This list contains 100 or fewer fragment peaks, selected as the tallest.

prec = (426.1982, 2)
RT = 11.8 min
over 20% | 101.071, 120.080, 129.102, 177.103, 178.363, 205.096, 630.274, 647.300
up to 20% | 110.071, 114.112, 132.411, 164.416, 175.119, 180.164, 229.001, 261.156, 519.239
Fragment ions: y2+ (261.156), y4+ (519.239), y5+ (647.300), b2+ (205.096), y1-H2O+ (129.102), y5-NH3+ (630.274), a2+ (177.103), imm. Q (101.071), imm. F (120.080)
What it could be:
* GFQEENK	probable
Mods: none
Theoretical neutral mass: 850.3821 Da
Intensity explained: 74%
Backbone bonds with an ion: 3 of 6
Source protein: Protein chibby homolog 2 (CBY2, Q8NA61)
Precursor neutral mass: 850.382 Da
Residues whose order the peaks leave open: G1-F2, N6-K7

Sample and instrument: Sample organism: Homo sapiens. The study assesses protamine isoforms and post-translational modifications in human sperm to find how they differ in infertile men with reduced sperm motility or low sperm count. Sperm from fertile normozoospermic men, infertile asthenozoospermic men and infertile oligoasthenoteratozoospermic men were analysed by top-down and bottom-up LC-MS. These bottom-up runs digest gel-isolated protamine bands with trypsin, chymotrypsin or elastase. Experimental condition: material: sperm; extract: acid-extracted protamines, gel bands of protamine 1 and 2. The proteins were cleaved with trypsin. Data were collected on Orbitrap Fusion Lumos.